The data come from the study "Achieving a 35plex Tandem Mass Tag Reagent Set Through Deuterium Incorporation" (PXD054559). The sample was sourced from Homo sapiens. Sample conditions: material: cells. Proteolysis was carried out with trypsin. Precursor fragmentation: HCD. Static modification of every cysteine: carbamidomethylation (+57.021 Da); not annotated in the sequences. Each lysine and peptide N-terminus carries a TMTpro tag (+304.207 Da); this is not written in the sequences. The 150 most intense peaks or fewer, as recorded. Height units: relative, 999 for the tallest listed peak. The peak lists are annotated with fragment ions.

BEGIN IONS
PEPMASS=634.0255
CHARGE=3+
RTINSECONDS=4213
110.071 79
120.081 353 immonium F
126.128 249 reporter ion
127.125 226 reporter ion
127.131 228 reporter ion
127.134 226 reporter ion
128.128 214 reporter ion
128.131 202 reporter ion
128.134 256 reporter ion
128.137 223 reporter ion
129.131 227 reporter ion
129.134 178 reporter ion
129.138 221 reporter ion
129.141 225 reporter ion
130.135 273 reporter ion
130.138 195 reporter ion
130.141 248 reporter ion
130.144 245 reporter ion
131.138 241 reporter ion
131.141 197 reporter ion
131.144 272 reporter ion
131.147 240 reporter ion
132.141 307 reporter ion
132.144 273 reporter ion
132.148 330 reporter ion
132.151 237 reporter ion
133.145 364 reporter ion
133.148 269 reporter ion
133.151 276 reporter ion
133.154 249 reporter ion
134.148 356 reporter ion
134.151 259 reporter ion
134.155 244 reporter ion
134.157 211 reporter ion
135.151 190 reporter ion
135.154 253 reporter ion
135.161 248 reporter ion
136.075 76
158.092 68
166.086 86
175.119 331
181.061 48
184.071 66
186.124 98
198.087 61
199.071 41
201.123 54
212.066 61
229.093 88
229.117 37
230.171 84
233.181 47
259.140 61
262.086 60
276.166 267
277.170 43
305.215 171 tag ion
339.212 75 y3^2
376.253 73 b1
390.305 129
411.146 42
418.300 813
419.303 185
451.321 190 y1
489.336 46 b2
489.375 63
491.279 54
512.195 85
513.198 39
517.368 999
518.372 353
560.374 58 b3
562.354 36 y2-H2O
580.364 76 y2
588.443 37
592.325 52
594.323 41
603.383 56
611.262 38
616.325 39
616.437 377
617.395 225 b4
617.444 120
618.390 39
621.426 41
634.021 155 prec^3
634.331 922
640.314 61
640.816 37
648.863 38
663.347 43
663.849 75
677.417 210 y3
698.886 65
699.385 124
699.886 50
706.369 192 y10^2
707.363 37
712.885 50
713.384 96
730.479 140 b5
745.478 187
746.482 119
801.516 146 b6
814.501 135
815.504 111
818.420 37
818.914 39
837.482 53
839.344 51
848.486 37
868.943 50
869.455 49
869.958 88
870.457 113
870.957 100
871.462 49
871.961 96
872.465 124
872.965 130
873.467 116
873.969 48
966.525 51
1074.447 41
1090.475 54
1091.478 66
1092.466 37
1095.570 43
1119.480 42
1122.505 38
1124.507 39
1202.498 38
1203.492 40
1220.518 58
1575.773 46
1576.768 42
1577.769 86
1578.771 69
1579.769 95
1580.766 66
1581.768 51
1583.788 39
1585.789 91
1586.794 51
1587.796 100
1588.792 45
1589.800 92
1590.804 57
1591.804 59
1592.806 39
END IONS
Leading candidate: ALAGLAFCDPEK, probability 0.99
Mods: only the fixed ones | Molecular formula: C73[13C]14H140N16[15N]4O24S | Theoretical neutral mass: 1899.0421 Da | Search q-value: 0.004 | Protein: Up-regulator of cell proliferation (URGCP, Q8TCY9) | Protein's organism: Homo sapiens | Measured neutral mass: 1899.055 Da